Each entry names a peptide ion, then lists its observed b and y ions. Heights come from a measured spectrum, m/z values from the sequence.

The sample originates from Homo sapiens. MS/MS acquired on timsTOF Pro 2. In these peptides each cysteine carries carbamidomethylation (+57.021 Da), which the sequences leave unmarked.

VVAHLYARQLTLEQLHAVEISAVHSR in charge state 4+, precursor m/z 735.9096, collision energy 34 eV
199.144  7261 <b2>
498.278  4109 <y4>
569.315  4385 <y5>
656.347  8013 <y6>
683.388  9316 <b6>
683.404  7329 <b12++>
754.425  8491 <b7>
769.432  10000 <y7>
811.954  5410 <b14++>
868.496  5889 <b15++>
895.481  7671 <y16++>
937.026  7329 <b16++>
1068.580  2329 <y10>
1151.668  2739 <b10>
1267.696  3767 <y22++>

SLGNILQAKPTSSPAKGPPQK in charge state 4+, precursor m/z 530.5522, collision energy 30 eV
275.171  6553 <y2>
372.224  5664 <y3>
411.745  4531 <y8++>
455.261  4927 <y9++>
469.277  3940 <y4>
485.272  3152 <b5>
498.777  3152 <y10++>
526.298  10000 <y5>
597.828  8521 <y12++>
649.359  4187 <b13++>
654.393  3547 <y6>
697.394  5420 <y14++>
725.430  2069 <y7>
761.423  8472 <y15++>
797.452  4336 <b8>
817.965  7881 <y16++>
822.483  7979 <y8>
874.507  5371 <y17++>
909.515  1774 <y9>
996.547  3794 <y10>
1097.595  3743 <y11>
1194.648  3989 <y12>

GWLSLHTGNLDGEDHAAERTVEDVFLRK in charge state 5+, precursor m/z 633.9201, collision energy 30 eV
244.108  7388 <b2>
357.192  6196 <b3>
416.298  4553 <y3>
563.366  5151 <y4>
631.864  6567 <y10++>
662.435  3657 <y5>
731.904  1343 <y12++>
748.344  8804 <b14++>
767.423  10000 <y13++>
777.462  5151 <y6>
835.952  7539 <y14++>
893.466  4851 <y15++>
906.504  5820 <y7>
1005.573  5298 <y8>
1079.563  9629 <b10>
1252.575  3879 <b23++>

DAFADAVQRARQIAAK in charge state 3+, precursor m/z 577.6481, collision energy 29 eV
218.150  480 <y2>
289.187  581 <y3>
334.140  1138 <b3>
379.238  524 <y7++>
402.271  197 <y4>
405.177  706 <b4>
520.204  279 <b5>
521.317  442 <y9++>
530.330  475 <y5>
570.852  519 <y10++>
591.241  456 <b6>
601.307  879 <b11++>
606.370  2473 <y11++>
663.884  3193 <y12++>
665.337  605 <b12++>
686.431  615 <y6>
699.402  8174 <y13++>
721.879  562 <b13++>
757.397  826 <b14++>
757.468  226 <y7>
772.936  10000 <y14++>
792.916  984 <b15++>
808.455  423 <y15++>
913.569  418 <y8>

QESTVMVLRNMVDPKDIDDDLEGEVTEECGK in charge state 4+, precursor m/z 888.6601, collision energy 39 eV
345.140  3828 <b3>
364.165  9453 <y3>
493.208  4922 <y4>
504.719  9922 <y9++>
569.240  8203 <y10++>
622.250  8359 <y5>
645.321  6953 <b11++>
694.855  10000 <b12++>
723.298  6641 <y6>
798.323  8750 <y14++>
822.366  9922 <y7>
854.865  4609 <y15++>
888.450  6172 <b8>
951.409  2656 <y8>
1008.430  7812 <y9>
1024.952  6797 <y18++>
1137.473  6484 <y10>
1151.538  6641 <b20++>
1250.557  1562 <y11>
1272.601  5625 <b22++>
1301.112  6328 <b23++>
1480.611  5078 <y13>
1503.729  2500 <b13>

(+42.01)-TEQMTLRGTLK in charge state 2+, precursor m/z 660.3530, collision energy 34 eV
260.197  3491 <y2>
273.108  1294 <b2>
361.245  1212 <y3>
401.167  10000 <b3>
418.266  2423 <y4>
532.207  5337 <b4>
574.367  2588 <y5>
633.255  1581 <b5>
687.451  1704 <y6>
788.499  6631 <y7>
902.440  3203 <b7>
919.539  6035 <y8>
959.461  2032 <b8>
1047.598  4167 <y9>
1060.509  4292 <b9>
1173.593  2053 <b10>
1176.641  1746 <y10>

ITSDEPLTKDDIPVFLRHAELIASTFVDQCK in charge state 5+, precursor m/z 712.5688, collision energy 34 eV
307.143  4214 <y2>
398.687  10000 <y6++>
550.229  5059 <y4>
649.297  5112 <y5>
796.366  9155 <y6>
892.969  5059 <b16++>
897.413  1630 <y7>
984.445  5337 <y8>
1055.483  7192 <y9>
1116.086  6519 <y19++>
1139.589  5786 <b20++>
1288.192  6631 <b23++>